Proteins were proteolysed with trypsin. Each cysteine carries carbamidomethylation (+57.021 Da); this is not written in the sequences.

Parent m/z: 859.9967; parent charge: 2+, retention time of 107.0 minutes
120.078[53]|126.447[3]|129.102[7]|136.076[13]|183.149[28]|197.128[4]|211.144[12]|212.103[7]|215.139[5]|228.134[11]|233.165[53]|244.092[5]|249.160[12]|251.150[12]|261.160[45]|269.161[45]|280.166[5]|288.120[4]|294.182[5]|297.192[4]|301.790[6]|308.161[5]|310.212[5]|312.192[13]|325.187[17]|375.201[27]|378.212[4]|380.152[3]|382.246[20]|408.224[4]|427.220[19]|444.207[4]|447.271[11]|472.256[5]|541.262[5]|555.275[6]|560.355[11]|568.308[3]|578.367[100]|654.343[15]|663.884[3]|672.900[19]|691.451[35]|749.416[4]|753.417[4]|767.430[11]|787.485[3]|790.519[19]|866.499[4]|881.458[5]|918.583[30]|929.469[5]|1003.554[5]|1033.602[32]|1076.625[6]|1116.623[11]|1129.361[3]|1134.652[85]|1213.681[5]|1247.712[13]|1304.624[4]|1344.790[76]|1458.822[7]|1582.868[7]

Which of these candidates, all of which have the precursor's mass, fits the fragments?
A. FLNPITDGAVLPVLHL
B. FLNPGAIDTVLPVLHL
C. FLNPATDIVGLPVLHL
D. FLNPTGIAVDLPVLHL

FLNPITDGAVLPVLHL, candidate A. Per candidate, the matched b and y ions number 15 for A, 13 for B, 11 for C and 11 for D.

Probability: 99%
Fragment matches: y2 269.161 | y3 382.246 | y5 578.367 | y6 691.451 | y7 790.519 | y9 918.583 | y10 1033.602 | y11 1134.652 | y13 1344.790 | y13++ 672.900 | y14 1458.822 | b2 261.160 | b3 375.201 | b4 472.256 | b9 929.469 | y2-H2O 251.150 | b5-NH3 568.308 | a2 233.165 | int. PI-CO 183.149 | int. PV 197.128 | int. PI 211.144 | int. NP 212.103 | int. IT 215.139 | int. LN 228.134 | int. DGA 244.092 | int. PIT-H2O 294.182 | int. VLP 310.212 | int. PIT 312.192 | int. LNP 325.187 | int. PITD 427.220 | int. PVLH 447.271 | int. PITDGA 555.275